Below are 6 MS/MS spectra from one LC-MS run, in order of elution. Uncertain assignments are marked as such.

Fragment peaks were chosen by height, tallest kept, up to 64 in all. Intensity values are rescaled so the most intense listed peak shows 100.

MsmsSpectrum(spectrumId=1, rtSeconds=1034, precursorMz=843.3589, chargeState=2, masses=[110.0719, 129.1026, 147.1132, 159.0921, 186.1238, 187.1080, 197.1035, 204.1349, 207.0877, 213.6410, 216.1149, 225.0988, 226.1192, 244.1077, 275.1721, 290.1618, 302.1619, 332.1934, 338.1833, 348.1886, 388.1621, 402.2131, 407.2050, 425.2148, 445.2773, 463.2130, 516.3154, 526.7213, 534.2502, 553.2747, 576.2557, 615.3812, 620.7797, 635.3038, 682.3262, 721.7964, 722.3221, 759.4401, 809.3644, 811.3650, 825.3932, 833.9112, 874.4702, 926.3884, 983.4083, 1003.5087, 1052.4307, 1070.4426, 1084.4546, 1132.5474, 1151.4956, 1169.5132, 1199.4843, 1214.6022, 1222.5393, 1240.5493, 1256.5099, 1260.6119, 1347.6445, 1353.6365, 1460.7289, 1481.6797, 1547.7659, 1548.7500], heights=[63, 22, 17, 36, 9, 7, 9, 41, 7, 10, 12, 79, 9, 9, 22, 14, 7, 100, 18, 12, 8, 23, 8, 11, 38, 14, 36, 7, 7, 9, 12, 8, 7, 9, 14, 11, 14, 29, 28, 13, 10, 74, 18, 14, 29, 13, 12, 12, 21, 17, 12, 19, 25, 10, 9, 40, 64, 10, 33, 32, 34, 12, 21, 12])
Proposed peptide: VSGWGNT(fo)M(ox)SSTADSNK, probability 0.80; alternatively another sequence or form, probability 0.20
Interpreted peaks: y1 (147.11) | y3 (348.19) | y4 (463.21) | y5 (534.25) | y6 (635.30) | y8 (809.36) | y11 (1199.48) | y12 (1256.51) | y13++ (721.80) | b2 (187.11) | y1-H2O (129.10) | b3-H2O (226.12) | imm. W (159.09)

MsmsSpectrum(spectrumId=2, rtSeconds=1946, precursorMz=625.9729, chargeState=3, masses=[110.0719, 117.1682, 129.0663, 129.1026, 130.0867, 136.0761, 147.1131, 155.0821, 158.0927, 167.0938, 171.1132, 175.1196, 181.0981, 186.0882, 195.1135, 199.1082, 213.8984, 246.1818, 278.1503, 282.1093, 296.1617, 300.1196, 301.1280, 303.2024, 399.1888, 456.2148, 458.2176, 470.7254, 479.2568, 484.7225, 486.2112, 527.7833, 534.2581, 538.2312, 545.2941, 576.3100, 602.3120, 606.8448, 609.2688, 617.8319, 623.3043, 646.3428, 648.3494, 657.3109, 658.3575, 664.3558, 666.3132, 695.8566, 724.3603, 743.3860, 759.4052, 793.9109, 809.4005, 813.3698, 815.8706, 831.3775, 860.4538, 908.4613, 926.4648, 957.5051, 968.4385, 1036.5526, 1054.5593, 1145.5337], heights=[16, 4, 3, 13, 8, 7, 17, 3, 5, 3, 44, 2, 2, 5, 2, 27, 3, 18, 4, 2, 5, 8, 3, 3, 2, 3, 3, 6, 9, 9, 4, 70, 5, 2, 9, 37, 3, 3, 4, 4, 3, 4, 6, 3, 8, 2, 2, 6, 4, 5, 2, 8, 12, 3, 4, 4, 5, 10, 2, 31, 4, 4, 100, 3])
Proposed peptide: GAYH(cam)PFTHVYTPSDVK, probability 0.50; alternatively (cam)-GAYHPFTHVYTPSDVK, probability 0.20; alternatively another sequence or form, probability 0.30
The peaks do not settle the modification site.
Interpreted peaks for the leading candidate: y1 (147.11) | y2 (246.18) | y5 (545.29) | y6 (646.34) | y7 (809.40) | y12++ (695.86) | b2 (129.07) | b4 (486.21) | b7 (831.38) | b8 (968.44) | b8++ (484.72) | b9++ (534.26) | b11++ (666.31) | b14++ (815.87) | y1-H2O (129.10) | y1-NH3 (130.09) | b7-H2O (813.37) | b11-H2O++ (657.31) | a4 (458.22) | internal-PSD-H2O (282.11) | internal-PSD (300.12) | internal-PSDV (399.19) | imm. H (110.07) | imm. Y (136.08)

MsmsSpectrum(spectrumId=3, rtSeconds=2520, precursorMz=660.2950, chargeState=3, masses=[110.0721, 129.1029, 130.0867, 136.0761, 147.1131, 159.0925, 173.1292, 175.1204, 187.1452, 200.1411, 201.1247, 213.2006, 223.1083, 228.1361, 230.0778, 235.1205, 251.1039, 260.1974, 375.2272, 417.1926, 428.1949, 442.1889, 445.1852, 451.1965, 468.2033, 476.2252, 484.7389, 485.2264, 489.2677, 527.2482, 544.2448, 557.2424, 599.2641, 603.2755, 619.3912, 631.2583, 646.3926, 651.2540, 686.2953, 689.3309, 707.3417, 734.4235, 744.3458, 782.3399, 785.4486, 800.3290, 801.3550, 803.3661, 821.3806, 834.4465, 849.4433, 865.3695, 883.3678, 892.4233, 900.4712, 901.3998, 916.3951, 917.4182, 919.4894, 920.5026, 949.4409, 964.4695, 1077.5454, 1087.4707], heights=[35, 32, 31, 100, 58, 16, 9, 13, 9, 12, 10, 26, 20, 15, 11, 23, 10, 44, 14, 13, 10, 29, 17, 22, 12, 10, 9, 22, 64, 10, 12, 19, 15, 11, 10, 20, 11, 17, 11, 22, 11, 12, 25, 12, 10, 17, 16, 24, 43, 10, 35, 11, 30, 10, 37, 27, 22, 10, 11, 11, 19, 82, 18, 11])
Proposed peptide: YSGHWLGDNGANW(diox)NDIK, probability 0.90
Monoisotopic mass: 1977.8606 Da | Bonds covered: 14 of 16 | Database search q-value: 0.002 | From protein: Sucrase-isomaltase, intestinal (si, A0AC58HWA7) | Residues the ladder does not order: Y1-S2, G3-H4
Interpreted peaks: y1 (147.11) | y2 (260.20) | y3 (375.23) | y4 (489.27) | y5 (707.34) | y6 (821.38) | y7 (892.42) | y8 (949.44) | b2 (251.10) | b4 (445.19) | b5 (631.26) | b6 (744.35) | b7 (801.36) | b8 (916.40) | b10 (1087.47) | y1-H2O (129.10) | y1-NH3 (130.09) | y5-H2O (689.33) | y6-H2O (803.37) | a2 (223.11) | internal-DN (230.08) | internal-SGHW (468.20) | imm. H (110.07) | imm. Y (136.08) | imm. W (159.09)

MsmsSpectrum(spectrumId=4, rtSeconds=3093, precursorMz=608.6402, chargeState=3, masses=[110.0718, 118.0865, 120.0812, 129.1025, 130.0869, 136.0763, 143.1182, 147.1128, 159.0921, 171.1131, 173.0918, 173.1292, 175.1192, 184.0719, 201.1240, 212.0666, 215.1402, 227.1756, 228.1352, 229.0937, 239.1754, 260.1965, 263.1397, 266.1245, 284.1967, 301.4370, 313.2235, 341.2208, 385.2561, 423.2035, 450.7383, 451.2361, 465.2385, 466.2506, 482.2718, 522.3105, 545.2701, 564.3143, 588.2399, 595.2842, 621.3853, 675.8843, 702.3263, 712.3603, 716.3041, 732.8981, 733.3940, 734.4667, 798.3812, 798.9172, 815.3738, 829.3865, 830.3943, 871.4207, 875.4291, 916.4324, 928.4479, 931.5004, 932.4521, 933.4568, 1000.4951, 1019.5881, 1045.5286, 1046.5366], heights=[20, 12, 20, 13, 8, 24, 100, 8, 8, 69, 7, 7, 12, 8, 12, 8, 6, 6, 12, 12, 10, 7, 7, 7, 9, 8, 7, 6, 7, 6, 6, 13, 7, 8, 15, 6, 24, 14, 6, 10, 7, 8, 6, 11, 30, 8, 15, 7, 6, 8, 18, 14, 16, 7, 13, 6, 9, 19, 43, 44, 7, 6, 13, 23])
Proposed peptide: NNMDTQTD(cam)IIVHLPR, probability 0.30; alternatively NNMD(cam)TQTDIIVHLPR, probability 0.05; alternatively another sequence or form, probability 0.65
The peaks do not settle the modification site.
Interpreted peaks for the leading candidate: y1 (175.12) | y3 (385.26) | y4 (522.31) | y5 (621.39) | y6 (734.47) | y8 (1019.59) | y12++ (732.90) | b2 (229.09) | b2-NH3 (212.07) | imm. H (110.07)

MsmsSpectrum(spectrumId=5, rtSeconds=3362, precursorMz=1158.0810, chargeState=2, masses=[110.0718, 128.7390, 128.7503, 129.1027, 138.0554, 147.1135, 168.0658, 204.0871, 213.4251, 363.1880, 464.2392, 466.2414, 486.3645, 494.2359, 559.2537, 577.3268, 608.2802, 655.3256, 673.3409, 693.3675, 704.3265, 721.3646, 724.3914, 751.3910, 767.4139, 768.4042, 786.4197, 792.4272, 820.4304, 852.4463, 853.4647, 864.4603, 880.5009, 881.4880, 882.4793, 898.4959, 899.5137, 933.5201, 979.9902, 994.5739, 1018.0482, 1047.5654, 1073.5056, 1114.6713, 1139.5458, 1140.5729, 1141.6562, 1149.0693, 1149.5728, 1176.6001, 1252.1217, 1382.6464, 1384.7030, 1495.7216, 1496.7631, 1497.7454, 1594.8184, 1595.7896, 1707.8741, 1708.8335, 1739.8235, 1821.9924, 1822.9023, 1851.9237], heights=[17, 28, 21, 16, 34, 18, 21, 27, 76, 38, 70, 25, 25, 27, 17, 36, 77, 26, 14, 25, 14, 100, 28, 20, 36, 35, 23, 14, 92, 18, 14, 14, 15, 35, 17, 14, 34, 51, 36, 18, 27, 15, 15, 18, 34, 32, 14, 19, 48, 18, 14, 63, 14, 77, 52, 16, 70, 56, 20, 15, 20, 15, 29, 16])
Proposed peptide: LGE(cam)HNIVINEGTEQFITSEK, probability 0.45; alternatively LGEH(cam)NIVINEGTEQFITSEK, probability 0.25; alternatively another sequence or form, probability 0.30
The peaks do not settle the modification site.
Interpreted peaks for the leading candidate: y1 (147.11) | y3 (363.19) | y4 (464.24) | y5 (577.33) | y6 (724.39) | y7 (852.45) | y10 (1139.55) | y12 (1382.65) | y13 (1495.72) | y14 (1594.82) | y15 (1707.87) | y17++ (979.99) | b4 (494.24) | b5 (608.28) | b6 (721.36) | b7 (820.43) | b8 (933.52) | b9 (1047.57) | b10 (1176.60) | b16 (1851.92) | y1-H2O (129.10) | b6-NH3 (704.33) | a4 (466.24) | a6 (693.37) | parent-H2O++ (1149.07) | parent-NH3++ (1149.57) | imm. H (110.07)

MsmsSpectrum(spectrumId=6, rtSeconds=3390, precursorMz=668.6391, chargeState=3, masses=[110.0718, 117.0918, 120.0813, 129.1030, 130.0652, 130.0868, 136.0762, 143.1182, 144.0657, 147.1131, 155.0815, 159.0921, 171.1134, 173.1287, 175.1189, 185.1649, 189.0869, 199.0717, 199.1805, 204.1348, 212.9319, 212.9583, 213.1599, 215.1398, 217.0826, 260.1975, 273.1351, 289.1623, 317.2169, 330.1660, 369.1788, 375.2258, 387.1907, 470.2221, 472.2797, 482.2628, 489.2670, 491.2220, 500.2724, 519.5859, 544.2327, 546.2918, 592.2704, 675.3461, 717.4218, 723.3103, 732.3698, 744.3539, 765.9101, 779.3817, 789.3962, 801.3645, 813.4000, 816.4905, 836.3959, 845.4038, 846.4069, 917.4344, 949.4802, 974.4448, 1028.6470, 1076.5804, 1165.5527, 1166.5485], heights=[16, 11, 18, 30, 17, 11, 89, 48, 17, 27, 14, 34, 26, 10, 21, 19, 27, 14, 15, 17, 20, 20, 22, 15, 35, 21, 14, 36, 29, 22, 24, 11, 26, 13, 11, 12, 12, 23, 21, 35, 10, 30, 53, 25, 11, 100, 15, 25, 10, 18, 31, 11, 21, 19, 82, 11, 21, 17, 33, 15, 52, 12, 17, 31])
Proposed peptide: no confident match

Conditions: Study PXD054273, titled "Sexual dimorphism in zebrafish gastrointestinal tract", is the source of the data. Sample: Danio rerio. Label-free proteomics of the zebrafish gastrointestinal tract to identify proteins underlying sexual dimorphism in digestion, absorption and drug metabolism. Experimental condition: material: gastrointestinal tract. Cleavage enzyme: trypsin. MS2 spectra: HCD, acquired on Q Exactive HF.